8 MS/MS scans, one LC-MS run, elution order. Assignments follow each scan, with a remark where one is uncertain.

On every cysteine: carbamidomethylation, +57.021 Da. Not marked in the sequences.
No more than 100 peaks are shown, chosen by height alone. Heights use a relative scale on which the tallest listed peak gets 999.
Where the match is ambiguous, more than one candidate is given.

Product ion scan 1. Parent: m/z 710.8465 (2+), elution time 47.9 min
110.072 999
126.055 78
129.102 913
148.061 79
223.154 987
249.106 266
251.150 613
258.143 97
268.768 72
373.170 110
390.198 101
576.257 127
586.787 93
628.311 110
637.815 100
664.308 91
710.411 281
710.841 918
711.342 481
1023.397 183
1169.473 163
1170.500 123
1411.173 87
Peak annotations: y1 (148.061), y2 (249.106), y6 (664.308), y9 (1023.397), y10^2+ (576.257), b11^2+ (586.787), b12-H2O^2+ (628.311), prec^2+ (710.841), prec^2+ M+1 (711.342)
Candidate sequences:
#1 LGVKDDEEKSATE	fairly confident, 85%
#2 another sequence or form	doubtful, 15%
PTMs: none; Precursor error: +3.9 ppm; Matched intensity: 33%; Observed mass: 1419.678 Da

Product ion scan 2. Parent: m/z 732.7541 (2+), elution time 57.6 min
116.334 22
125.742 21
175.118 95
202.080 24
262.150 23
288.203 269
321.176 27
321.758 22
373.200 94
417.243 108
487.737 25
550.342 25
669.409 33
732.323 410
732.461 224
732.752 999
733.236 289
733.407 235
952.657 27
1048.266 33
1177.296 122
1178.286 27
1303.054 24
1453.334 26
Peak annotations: none made
Candidate sequences: none found
Observed mass: 1463.494 Da

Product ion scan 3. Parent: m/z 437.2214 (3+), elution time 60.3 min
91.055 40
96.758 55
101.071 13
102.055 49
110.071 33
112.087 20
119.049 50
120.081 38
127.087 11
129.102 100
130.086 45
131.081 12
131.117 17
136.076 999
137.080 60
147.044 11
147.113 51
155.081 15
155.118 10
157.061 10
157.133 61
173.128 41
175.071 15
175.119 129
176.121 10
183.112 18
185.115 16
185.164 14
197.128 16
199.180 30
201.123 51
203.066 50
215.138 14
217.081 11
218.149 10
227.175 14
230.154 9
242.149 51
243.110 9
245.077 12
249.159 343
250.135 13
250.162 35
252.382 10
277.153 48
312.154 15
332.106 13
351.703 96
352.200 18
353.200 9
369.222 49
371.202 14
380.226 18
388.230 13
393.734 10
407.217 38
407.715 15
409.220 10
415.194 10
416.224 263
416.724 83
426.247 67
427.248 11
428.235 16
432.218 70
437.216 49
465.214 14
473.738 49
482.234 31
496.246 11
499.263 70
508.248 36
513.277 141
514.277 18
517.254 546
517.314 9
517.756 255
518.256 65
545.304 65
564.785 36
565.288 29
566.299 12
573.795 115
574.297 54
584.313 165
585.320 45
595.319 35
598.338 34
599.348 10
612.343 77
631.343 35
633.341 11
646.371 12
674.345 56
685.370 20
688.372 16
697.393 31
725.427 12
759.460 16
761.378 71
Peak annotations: y1 (175.119), y6^2+ (351.703), y7^2+ (416.224), y8^2+ (473.738), y9^2+ (517.254), y10^2+ (573.795), b2 (277.153), y3-H2O (427.248), y3-NH3 (428.235), y5-NH3 (598.338), y6-NH3 (685.370), y7-H2O^2+ (407.217), y9-H2O^2+ (508.248), y10-H2O^2+ (564.785), a2 (249.159), internal LS-CO (173.128), internal SD-CO (175.071), internal LS-H2O (183.112), internal LS (201.123), internal SD (203.066), internal ES (217.081), internal DE (245.077), internal SDE (332.106), immonium E (102.055), immonium R-NH3 (112.087), immonium Y (136.076), immonium Y M+1 (137.080), y1 M+1 (176.121), a2 M+1 (250.162), y7-H2O^2+ M+1 (407.715), y7^2+ M+1 (416.724), y9^2+ M+1 (517.756), y9^2+ M+2 (518.256), y10-H2O^2+ M+1 (565.288), y10^2+ M+1 (574.297)
Candidate sequences:
#1 YLSDESGLNRR	fairly confident, 95%
PTMs: none; Precursor error: +0.1 ppm; Matched intensity: 64%; Observed mass: 1308.642 Da

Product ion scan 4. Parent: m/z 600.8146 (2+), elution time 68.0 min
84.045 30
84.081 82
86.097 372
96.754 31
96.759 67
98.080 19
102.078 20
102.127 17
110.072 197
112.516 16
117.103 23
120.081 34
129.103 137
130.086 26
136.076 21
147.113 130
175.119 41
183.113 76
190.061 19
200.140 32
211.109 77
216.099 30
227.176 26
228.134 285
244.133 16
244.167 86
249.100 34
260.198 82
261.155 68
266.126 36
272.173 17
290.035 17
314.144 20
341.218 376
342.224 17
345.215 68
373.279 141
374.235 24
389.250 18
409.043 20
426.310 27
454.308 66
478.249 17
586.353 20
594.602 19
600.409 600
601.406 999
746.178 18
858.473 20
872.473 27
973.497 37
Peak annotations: none made
Candidate sequences: no confident match
Observed mass: 1199.615 Da

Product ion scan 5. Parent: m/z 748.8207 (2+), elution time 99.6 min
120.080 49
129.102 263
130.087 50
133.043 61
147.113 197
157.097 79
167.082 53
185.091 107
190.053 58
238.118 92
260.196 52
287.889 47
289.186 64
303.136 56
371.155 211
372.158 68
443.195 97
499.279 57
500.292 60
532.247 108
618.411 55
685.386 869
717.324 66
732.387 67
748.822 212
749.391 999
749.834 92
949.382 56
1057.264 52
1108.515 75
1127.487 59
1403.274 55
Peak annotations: none made
Candidate sequences: unassigned
Observed mass: 1495.627 Da

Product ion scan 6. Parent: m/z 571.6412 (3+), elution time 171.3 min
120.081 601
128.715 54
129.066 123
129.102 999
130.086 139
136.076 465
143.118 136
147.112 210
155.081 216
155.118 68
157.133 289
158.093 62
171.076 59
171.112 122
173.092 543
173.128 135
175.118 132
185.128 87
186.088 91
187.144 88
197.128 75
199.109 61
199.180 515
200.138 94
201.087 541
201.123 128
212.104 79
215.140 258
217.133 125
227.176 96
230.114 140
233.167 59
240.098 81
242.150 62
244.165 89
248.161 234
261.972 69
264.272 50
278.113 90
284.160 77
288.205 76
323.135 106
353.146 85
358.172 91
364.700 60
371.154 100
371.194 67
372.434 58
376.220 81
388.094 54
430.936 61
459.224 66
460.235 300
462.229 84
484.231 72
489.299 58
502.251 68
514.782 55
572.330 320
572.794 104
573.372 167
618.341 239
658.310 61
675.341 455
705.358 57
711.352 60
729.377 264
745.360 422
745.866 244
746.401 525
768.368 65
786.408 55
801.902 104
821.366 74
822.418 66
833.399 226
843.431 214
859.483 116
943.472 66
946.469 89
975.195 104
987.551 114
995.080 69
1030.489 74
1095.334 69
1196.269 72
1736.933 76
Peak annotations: none made
Candidate sequences: no reliable match
Observed mass: 1711.902 Da

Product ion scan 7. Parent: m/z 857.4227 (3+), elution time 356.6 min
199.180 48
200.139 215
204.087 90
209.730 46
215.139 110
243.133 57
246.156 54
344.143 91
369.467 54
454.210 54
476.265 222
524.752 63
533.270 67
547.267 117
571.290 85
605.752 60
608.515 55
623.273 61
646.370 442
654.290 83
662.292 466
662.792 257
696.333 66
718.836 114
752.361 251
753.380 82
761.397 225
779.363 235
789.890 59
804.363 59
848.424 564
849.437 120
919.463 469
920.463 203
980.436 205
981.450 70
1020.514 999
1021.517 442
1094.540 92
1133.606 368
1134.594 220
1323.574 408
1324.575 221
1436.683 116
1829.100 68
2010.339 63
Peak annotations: none made
Candidate sequences: none found
Observed mass: 2569.246 Da
Seems to contain ions of: IENHEGVSNIDDIITASDGIMVAR (3+, m/z 857.09): b2 (243.133), y2 (246.156), y4 (476.265), y6 (646.370), y7 (761.397), b7 (779.363), y8 (848.424), y9 (919.463), y10 (1020.514), b12 (1323.574)

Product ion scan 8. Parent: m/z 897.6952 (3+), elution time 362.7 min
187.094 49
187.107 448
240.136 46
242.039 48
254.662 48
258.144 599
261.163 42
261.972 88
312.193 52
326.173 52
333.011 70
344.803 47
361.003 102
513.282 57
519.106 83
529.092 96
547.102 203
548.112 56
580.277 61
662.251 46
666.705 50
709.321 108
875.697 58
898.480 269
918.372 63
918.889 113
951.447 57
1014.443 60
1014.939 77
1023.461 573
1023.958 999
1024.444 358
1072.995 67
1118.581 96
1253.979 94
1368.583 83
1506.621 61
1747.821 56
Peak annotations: none made
Candidate sequences: unknown
Observed mass: 2690.064 Da

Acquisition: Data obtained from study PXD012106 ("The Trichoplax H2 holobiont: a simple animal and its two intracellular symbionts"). Source organism: Trichoplax sp. H2. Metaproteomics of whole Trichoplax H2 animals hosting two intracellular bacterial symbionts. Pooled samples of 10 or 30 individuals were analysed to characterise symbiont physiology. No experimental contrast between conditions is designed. Sample conditions: material: whole animals. Protease for the digest: trypsin. Spectra from Q Exactive, fragmentation method HCD.